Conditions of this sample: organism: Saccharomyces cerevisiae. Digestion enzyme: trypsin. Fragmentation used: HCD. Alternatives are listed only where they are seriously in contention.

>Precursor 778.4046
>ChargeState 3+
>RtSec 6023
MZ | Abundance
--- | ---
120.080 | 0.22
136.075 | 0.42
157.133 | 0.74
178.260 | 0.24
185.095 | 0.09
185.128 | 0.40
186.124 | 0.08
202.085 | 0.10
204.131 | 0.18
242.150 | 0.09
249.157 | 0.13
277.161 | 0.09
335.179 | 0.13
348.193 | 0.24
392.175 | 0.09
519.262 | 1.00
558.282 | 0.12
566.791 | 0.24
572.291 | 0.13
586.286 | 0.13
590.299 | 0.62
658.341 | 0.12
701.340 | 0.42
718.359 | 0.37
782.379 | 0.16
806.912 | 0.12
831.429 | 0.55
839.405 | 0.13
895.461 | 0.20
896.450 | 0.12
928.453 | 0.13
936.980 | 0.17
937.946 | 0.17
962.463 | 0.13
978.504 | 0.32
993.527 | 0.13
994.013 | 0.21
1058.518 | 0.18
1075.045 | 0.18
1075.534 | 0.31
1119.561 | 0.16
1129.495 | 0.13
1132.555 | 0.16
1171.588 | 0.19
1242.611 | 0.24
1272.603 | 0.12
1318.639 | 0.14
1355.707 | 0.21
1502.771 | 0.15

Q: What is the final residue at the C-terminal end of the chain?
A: Residue: lysine (K).

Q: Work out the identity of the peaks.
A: y2+ +GK 204.131, y3+ +M 335.179, y5+ +PS 519.262, y6+ +A 590.299, y7+ +Q 718.359, y8+ +L 831.429, y9+ +F 978.504, y17++ 936.980, y18++ +I 993.527, y19++ +Y 1075.045, b2+ +AI 185.128, b3+ +Y 348.193, b8+ 928.453, b11+ +SLN 1242.611, b12+ +L 1355.707, b13+ +F 1502.771, y2-H2O+ 186.124, y6-H2O+ 572.291, y7-NH3+ 701.340, y15-NH3++ 806.912, b5-H2O+ 558.282, a2+ 157.133, internal PS 185.095, internal LQ 242.150, Imm-F 120.080, Imm-Y 136.075

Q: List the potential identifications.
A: AIYIDQSHSLNLFLQAPSMGK [very strong]

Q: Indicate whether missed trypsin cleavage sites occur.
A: No site was missed.